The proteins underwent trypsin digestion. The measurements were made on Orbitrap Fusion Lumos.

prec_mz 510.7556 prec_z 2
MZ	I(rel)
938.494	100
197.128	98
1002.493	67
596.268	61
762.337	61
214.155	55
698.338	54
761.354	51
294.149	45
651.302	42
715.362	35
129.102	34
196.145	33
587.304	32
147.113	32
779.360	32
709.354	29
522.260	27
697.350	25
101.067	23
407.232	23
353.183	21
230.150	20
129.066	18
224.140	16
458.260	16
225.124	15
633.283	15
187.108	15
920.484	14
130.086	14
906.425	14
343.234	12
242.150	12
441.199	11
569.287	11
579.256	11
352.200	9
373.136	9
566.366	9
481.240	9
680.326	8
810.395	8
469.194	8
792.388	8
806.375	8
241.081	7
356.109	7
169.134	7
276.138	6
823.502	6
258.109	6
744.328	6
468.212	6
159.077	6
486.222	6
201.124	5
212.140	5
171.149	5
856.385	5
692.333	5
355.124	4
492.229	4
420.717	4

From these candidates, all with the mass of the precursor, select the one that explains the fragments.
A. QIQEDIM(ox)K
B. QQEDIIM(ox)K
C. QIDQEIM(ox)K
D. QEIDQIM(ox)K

Answer A: QIQEDIM(ox)K. Matched b and y ions stand at 7 for A, 3 for B, 5 for C and 5 for D.

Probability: 99%
Annotated peaks: y1-H2O (129.102), y1-NH3 (130.086), y1 (147.113), a2 (214.155), b2-H2O (224.140), b2-NH3 (225.124), y2-CH4SO (230.150), b2 (242.150), int QE (258.109), y2-H2O (276.138), y2 (294.149), y3-CH4SO (343.234), b3-H2O (352.200), b3-NH3 (353.183), int QED-H2O (355.124), int QED (373.136), y3 (407.232), y4-CH4SO (458.260), b4-H2O (481.240), int IQED (486.222), y4 (522.260), y5-CH4SO (587.304), b5-H2O (596.268), y5 (651.302), b6-H2O (709.354), y6-CH4SO (715.362), y6-H2O (761.354), y6-NH3 (762.337), y6 (779.360), b7-CH4SO (810.395), b7-H2O (856.385)